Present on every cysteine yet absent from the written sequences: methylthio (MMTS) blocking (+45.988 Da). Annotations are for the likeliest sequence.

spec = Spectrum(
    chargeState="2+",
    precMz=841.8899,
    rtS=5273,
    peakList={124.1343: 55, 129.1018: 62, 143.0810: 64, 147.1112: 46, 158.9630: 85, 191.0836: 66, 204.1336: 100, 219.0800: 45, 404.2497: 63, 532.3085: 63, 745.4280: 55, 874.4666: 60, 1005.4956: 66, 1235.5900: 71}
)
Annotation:
  129.1018 y1-H2O
  147.1112 y1
  191.0836 a2
  204.1336 y2
  219.0800 b2
  404.2497 y4
  532.3085 y5
  745.4280 y7
  874.4666 y8
  1005.4956 y9
  1235.5900 y11
Best candidate: SMQTETMENVQSIGK - almost certain, 99%
Mods: none
Calculated monoisotopic mass: 1681.7651 Da
Mass error: +0.1 ppm
Share of listed intensity explained: 77%
Cleavages seen: 9 of 14
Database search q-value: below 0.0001
Protein match: E3 ubiquitin-protein ligase TOM1 (TOM1, Q03280)
Organism: Saccharomyces cerevisiae
Observed mass: 1681.765 Da
Order not fixed by the main ion series: S1-M2, Q3-T4, E5-T6, N9-V10, S12-I13

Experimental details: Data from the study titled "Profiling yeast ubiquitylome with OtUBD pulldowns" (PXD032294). Species: Saccharomyces cerevisiae. The peptides result from digestion with trypsin. Measurements were performed with Q Exactive as the instrument.